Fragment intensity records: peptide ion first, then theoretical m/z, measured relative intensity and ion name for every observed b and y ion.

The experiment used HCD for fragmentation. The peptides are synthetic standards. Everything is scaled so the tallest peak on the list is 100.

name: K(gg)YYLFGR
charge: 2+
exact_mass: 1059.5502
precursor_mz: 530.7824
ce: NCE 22
Mz: [175.119, 232.140, 379.209, 406.208, 492.293, 569.272, 655.356, 682.356, 818.420, 829.424, 886.446]
i: [5, 23, 35, 38, 30, 22, 100, 20, 21, 16, 3]
label: ["y1", "y2", "y3", "b2", "y4", "b3", "y5", "b4", "y6", "b5", "b6"]

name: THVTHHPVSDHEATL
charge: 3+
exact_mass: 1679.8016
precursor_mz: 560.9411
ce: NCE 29
Mz: [132.102, 233.150, 239.114, 304.187, 338.182, 357.178, 405.704, 433.229, 439.230, 455.238, 484.738, 553.267, 556.268, 576.289, 621.797, 624.797, 672.321, 689.318, 713.348, 721.855, 724.837, 772.347, 775.361, 790.384, 871.416, 909.469, 968.468, 1105.527, 1111.528]
i: [13, 61, 100, 7, 34, 66, 3, 3, 10, 5, 52, 16, 26, 43, 7, 43, 20, 49, 52, 72, 56, 15, 10, 3, 3, 3, 56, 5, 8]
label: ["y1", "y2", "b2", "y3", "b3", "b6(2+)", "b7(2+)", "y4", "b4", "b8(2+)", "y9(2+)", "y10(2+)", "b10(2+)", "b5", "y11(2+)", "b11(2+)", "y12(2+)", "b12(2+)", "b6", "y13(2+)", "b13(2+)", "y7", "b14(2+)", "y14(2+)", "y8", "b8", "y9", "y10", "b10"]

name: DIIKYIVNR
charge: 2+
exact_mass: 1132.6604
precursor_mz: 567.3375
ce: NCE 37
Mz: [175.119, 229.118, 289.162, 342.202, 388.230, 396.740, 453.282, 501.314, 509.824, 633.361, 664.378, 792.473, 905.557]
i: [16, 44, 6, 3, 24, 19, 4, 37, 1, 4, 100, 59, 21]
label: ["y1", "b2", "y2", "b3", "y3", "y6(2+)", "y7(2+)", "y4", "y8(2+)", "b5", "y5", "y6", "y7"]